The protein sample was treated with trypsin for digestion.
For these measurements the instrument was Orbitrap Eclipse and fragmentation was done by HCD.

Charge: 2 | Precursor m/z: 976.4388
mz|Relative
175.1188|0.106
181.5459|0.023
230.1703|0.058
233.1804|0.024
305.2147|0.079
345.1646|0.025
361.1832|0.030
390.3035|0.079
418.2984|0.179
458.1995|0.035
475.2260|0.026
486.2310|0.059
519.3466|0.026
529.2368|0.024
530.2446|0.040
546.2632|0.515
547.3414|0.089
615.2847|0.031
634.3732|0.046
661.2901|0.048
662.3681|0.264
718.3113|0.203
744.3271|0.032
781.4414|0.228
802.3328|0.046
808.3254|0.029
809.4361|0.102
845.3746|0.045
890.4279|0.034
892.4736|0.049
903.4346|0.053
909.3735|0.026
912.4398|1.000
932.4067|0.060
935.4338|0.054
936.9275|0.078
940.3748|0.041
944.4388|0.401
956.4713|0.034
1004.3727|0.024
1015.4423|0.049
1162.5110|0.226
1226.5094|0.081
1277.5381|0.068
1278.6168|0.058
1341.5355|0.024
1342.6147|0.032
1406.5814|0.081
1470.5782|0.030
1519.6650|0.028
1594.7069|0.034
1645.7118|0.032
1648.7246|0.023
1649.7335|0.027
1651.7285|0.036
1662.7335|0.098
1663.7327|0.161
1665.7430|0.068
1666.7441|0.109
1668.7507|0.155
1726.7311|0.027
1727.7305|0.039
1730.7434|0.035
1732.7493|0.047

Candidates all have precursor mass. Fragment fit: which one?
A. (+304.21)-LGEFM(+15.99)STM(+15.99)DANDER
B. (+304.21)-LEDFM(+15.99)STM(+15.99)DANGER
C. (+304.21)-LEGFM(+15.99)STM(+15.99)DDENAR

Choose B, (+304.21)-LEDFM(+15.99)STM(+15.99)DANGER.

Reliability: 0.99
Fragment annotation: 175.1188: y1, 305.2147: intact tag, 361.1832: y3, 390.3035: a1, 418.2984: b1, 458.1995: y4-17, 475.2260: y4, 519.3466: a2, 529.2368: y5-17, 546.2632: y5, 547.3414: b2, 634.3732: a3, 661.2901: y6, 662.3681: b3, 744.3271: y7-64, 781.4414: a4, 808.3254: y7, 809.4361: b4, 845.3746: y8-64, 892.4736: b5-64, 909.3735: y8, 932.4067: y9-64, 944.4388: p-64^2, 956.4713: b5, 1226.5094: y11-64, 1341.5355: y12-64, 1342.6147: b9-64, 1470.5782: y13-64, 1648.7246: b12, 1649.7335: b12 iso1